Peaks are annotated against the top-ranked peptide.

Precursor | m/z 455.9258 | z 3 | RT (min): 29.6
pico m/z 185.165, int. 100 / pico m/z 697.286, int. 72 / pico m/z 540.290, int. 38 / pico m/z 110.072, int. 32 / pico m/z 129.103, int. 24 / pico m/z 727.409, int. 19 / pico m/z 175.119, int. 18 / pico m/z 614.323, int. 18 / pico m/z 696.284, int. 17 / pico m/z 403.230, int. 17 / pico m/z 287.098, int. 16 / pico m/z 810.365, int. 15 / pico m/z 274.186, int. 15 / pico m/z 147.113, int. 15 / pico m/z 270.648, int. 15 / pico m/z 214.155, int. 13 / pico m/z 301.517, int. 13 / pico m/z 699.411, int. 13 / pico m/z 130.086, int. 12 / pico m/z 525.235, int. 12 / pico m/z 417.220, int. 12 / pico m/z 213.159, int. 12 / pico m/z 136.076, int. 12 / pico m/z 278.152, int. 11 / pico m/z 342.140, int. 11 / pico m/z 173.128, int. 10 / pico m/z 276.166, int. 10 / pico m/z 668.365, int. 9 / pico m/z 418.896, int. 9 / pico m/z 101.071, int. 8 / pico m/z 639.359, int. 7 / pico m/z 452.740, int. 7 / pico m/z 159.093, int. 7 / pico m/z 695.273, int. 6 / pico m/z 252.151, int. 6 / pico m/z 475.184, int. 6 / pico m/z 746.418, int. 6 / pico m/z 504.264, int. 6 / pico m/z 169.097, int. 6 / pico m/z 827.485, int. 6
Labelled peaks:
- 175.12: y1 +R
- 274.19: y2 +V
- 403.23: y3 +E
- 540.29: y4 +H
- 270.65: y4^2+
- 639.36: y5 +V
- 614.32: b5
- 727.41: b6 +L
- 173.13: a2
- 699.41: a6
- 101.07: Imm-Q
- 110.07: Imm-H
Sequence: SLREQLVHEVR 0.99
Modified residues: none | Elemental formula: C58H100N20O18 | Monoisotopic mass: 1364.7524 Da | Precursor mass error: +2.3 ppm | Bond coverage: 6 of 10 | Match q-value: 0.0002 | Protein match: glycogen phosphorylase (glgP, A0ABY6IBX1) | Location: 481-491 | Species: Streptomyces peucetius

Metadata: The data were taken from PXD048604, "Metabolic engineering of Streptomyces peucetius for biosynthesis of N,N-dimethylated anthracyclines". Derived from Streptomyces peucetius subsp. caesius. The enzyme used for digestion was trypsin. Fragment spectra were generated by HCD and measured on Q Exactive HF.